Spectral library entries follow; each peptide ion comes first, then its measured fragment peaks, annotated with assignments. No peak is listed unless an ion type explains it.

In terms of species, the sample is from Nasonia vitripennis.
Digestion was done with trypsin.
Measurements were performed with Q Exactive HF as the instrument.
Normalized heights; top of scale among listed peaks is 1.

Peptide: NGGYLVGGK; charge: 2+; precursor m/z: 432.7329
72.08=0.514 (imm(V))
84.08=0.203 (imm(K-NH3))
86.10=1.000 (imm(L/I))
87.06=0.135 (a1)
129.10=0.336 (y1-H2O)
130.09=0.109 (y1-NH3)
136.08=0.573 (imm(Y))
144.08=0.038 (a2)
147.11=0.197 (y1)
172.07=0.076 (b2)
185.16=0.216 (int. LV-CO)
186.12=0.052 (y2-H2O)
204.13=0.039 (y2)
213.16=0.054 (int. LV)
229.09=0.019 (b3)
261.16=0.201 (y3)
360.22=0.161 (y4)
423.72=0.037 (p-H2O++)
473.31=0.086 (y5)
636.37=0.018 (y6)
ID confidence: 99%

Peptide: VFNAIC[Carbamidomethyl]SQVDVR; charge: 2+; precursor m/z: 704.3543
101.07=0.139 (imm(Q))
120.08=0.575 (imm(F))
158.09=0.151 (y1-NH3)
175.12=0.410 (y1)
219.15=0.564 (a2)
247.14=0.284 (b2)
274.19=0.669 (y2)
299.17=0.181 (int. NAI)
333.15=0.191 (int. FNA)
361.19=0.450 (b3)
432.22=0.334 (b4)
863.40=1.000 (y7)
976.49=0.505 (y8)
1047.52=0.222 (y9)
1161.57=0.284 (y10)
ID confidence: 98%